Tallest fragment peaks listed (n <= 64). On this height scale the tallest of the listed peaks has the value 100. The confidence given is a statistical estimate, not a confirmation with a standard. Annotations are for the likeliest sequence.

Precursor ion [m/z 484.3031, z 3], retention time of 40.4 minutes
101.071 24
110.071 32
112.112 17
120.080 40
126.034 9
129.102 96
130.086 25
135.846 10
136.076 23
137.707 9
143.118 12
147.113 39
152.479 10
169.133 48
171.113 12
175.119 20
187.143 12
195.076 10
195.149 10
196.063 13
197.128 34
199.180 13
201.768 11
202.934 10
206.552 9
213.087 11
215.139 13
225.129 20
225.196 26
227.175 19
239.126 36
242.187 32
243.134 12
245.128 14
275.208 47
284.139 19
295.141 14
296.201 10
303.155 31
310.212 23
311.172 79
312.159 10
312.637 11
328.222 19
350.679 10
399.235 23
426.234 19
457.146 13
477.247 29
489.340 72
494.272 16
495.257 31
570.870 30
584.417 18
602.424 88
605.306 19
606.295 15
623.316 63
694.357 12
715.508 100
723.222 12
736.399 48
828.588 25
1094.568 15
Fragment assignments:
- 147.113: y1 +K
- 275.208: y2 +K
- 489.340: y4 +TL
- 602.424: y5 +L
- 715.508: y6 +L
- 828.588: y7 +I
- 570.870: y10++ +PSQ
- 197.128: b2 +PV
- 311.172: b3 +N
- 495.257: b5 +PS
- 623.316: b6 +Q
- 736.399: b7 +I
- 129.102: y1-H2O
- 130.086: y1-NH3
- 584.417: y5-H2O
- 477.247: b5-H2O
- 605.306: b6-H2O
- 606.295: b6-NH3
- 169.133: a2
- 187.143: int(LT-CO)
- 199.180: int(IL-CO)
- 215.139: int(LT)
- 227.175: int(IL)
- 242.187: int(LK)
- 310.212: int(LLT-H2O)
- 328.222: int(LLT)
- 426.234: int(PSQI)
- 101.071: Imm-Q
Top candidate: PVNPSQILLTLKK [0.99]
Calculated monoisotopic mass: 1449.8919 Da; Explained intensity: 65%; Backbone bonds with an ion: 9 of 12; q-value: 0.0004; Residues the ladder does not order: P1-V2, P4-S5, T10-L11

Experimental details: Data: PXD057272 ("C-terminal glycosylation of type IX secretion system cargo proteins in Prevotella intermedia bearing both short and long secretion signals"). In terms of species, the sample is from Prevotella intermedia ATCC 25611 = DSM 20706. Recorded for this sample: strain: ATCC 25611; medium: brain-heart infusion and tryptic soy broth with hemin, vitamin K and cysteine; time: 24 h growth. Digest: trypsin. Instrument of acquisition: Orbitrap Fusion Lumos.